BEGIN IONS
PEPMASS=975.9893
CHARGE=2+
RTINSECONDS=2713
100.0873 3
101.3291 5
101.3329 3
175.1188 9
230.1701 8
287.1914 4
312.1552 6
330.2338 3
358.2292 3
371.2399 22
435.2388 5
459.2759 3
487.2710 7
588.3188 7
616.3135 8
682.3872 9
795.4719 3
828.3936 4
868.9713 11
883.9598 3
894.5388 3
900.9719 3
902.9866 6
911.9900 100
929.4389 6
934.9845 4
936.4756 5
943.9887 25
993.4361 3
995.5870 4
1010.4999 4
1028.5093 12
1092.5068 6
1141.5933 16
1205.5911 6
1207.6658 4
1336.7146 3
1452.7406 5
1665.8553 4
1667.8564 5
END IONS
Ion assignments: y1 at 175.1188, whole tag at 230.1701, b1 at 287.1914, a2 at 330.2338, b2 at 358.2292, y3-CH4SO at 371.2399, y3 at 435.2388, a3 at 459.2759, b3 at 487.2710, a4 at 588.3188, b4 at 616.3135, y6-CH4SO at 682.3872, y7-CH4SO at 795.4719, b6-CH4SO at 828.3936, y8-CH4SO at 894.5388, b7-CH4SO at 929.4389, parent-CH4SO++ at 943.9887, b7 at 993.4361, y9-CH4SO at 995.5870, b8-CH4SO at 1028.5093, b8 at 1092.5068, b9-CH4SO at 1141.5933, b9 at 1205.5911, b12-CH4SO at 1452.7406
Sequence: [TMT6plex]-GAEEM[Oxidation]ETVIPVDIM[Oxidation]R
Reliability: secure, 99%
Modified residues: a TMT 6/10/11-plex tag on the N-terminus, oxidation on M5 and oxidation on M14
Formula: C79[13C]4H140N19[15N]O29S2
Monoisotopic mass: 1949.9641 Da
Mass error: -0.0 ppm
Explained intensity: 52%
Cleavages seen: 9 of 14
Protein: Parkinson disease protein 7 homolog (Park7, O88767)
Location: 13-27
Taxon: Rattus norvegicus
Observed mass: 1949.964 Da

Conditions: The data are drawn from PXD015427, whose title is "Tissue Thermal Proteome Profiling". In terms of species, the sample is from Rattus norvegicus. Enzymatic digestion was performed using trypsin. Acquisition: HCD on Q Exactive.